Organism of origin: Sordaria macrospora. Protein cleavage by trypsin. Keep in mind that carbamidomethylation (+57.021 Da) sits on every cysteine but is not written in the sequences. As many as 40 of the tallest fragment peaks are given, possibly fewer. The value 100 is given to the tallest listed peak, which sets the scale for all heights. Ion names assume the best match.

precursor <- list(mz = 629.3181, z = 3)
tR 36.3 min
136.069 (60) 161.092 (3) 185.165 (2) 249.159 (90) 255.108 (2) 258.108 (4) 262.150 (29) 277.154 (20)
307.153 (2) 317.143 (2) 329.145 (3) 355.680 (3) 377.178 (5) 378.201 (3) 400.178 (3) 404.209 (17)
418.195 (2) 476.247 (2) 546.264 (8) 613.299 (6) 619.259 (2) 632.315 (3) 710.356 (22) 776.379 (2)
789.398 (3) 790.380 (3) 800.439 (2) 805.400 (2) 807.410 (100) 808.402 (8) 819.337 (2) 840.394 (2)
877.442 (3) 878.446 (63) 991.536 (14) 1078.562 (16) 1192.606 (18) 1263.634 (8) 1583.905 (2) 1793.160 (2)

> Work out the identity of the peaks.
  249.159 a2+
  262.150 y2+
  277.154 b2+
  307.153 y5++
  317.143 SSAA internal
  355.680 y6++
  377.178 y3+
  378.201 b3+
  404.209 y7++
  476.247 y4+
  546.264 PPHVD internal
  613.299 y5+
  710.356 y6+
  789.398 y7-H2O+
  790.380 b8-H2O+
  805.400 y16++
  807.410 y7+
  878.446 y8+
  991.536 y9+
  1078.562 y10+
  1192.606 y11+
  1263.634 y12+

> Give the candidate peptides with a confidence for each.
YITSSAANSIAPPHVDSR
Estimated confidence: secure
Other candidates: -